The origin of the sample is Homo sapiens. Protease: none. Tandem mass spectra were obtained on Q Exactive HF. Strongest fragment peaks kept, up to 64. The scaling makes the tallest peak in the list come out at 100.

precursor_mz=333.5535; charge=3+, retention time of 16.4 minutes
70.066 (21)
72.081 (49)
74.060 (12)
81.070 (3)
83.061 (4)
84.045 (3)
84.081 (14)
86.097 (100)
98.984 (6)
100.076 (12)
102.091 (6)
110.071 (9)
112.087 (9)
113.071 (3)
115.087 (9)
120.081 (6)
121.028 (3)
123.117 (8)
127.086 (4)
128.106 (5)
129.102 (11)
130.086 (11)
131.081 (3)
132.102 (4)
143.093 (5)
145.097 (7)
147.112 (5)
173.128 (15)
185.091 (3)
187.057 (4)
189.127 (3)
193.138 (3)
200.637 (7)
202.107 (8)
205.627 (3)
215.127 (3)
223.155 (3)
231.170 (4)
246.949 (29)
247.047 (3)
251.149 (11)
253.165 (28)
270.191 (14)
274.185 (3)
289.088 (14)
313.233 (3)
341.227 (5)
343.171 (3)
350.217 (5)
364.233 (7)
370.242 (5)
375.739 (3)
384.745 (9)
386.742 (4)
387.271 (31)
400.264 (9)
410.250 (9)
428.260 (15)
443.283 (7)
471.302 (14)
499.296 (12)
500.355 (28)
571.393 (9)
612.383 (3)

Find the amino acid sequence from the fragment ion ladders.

Precursor (3+) at m/z 333.5535: neutral mass 997.639 Da.

y series (read from the C-terminus; start 19.018, water plus a proton):
y1 132.102: +113.084 = L/I
y2 231.170: +99.068 = V
y3 387.271: +156.101 = R
y4 500.355: +113.084 = L/I
y5 571.393: +71.038 = A
Delta (MH+ - last y): 427.25 = an unread stretch

b ladder (N-terminus first), start = proton (1.007):
b2 270.191: +269.184 = a gap that could be L/I + R
b3 341.227: +71.036 = A
b4 428.260: +87.033 = S
b5 499.296: +71.036 = A
b6 612.383: +113.087 = L/I
Subtract the last b ion from the whole peptide (MH+, less water): 368.25 = an unread stretch

Combined: [269.184]ASALRVL. These steps give only the mass of each gap. Any L could be I.

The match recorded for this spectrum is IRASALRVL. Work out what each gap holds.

IR accounts for the 269.184 gap (calc. 269.185).
Its calculated mass is 997.640 Da, and the precursor gives 997.639.

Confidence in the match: very strong
Matched peaks: Imm-L/I at 86.097; Imm-V at 72.081; y3 at 387.271; b2-17 at 253.165; y4 at 500.355; b4 at 428.260; b2 at 270.191; a5 at 471.302; b5 at 499.296; b7^2 at 384.745; y5 at 571.393; a4 at 400.264; Imm-R-17 at 112.087; b4-18 at 410.250; y8^2 at 443.283; b3 at 341.227; y3-17 at 370.242; y1 at 132.102; b2-17^2 at 127.086; y2 at 231.170; a3 at 313.233; b7-18^2 at 375.739; b6 at 612.383; b4-18^2 at 205.627